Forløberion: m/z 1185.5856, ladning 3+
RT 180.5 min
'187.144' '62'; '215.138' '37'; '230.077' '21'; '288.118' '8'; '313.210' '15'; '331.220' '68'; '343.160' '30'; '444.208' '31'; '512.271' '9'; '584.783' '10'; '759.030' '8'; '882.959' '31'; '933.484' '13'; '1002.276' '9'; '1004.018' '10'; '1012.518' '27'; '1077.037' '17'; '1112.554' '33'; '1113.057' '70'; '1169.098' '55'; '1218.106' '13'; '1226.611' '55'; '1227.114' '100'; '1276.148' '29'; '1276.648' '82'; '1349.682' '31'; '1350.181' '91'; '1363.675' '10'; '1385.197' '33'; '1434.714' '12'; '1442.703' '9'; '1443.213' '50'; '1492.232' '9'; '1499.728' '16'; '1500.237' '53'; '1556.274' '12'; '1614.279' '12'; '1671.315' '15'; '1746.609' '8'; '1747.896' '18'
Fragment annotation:
| m/z | ion |
|---|---|
| 331.220 | y2+ |
| 584.783 | y9++ |
| 882.959 | y15++ |
| 933.484 | y16++ |
| 1012.518 | y18++ |
| 1077.037 | y19++ |
| 1112.554 | y20++ |
| 1169.098 | y21++ |
| 1226.611 | y22++ |
| 1276.148 | y23++ |
| 1349.682 | y24++ |
| 1385.197 | y25++ |
| 1442.703 | y26++ |
| 1499.728 | y27++ |
| 1556.274 | y28++ |
| 215.138 | b2+ |
| 444.208 | b4+ |
| 313.210 | y2-H2O+ |
| 1747.896 | y15-NH3+ |
| 1218.106 | y22-NH3++ |
| 187.144 | a2+ |
| 230.077 | int. ND |
| 288.118 | int. AES |
| 343.160 | int. LND |
| 1113.057 | y20++ M+1 |
| 1227.114 | y22++ M+1 |
| 1276.648 | y23++ M+1 |
| 1350.181 | y24++ M+1 |
| 1500.237 | y27++ M+1 |
Candidates: {"TLNDLNDAFVDIAESATPSVVTIYTETEVDRR": "99%"}
Chemical formula: C153H244N40O57
Theoretical neutral mass: 3553.7424 Da
Precursor error: -2.1 ppm
Matched intensity: 88%
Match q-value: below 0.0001
Neutral mass: 3553.735 Da
Residues whose order the peaks leave open: T1-L2, N3-D4, S15-A16, P18-I23, Y24-D30

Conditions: Organism of origin: Chlorobaculum tepidum TLS. The sample: material: whole cell lysate; time: 20 hours post incubation. The peptides result from digestion with trypsin. Ions fragmented via HCD.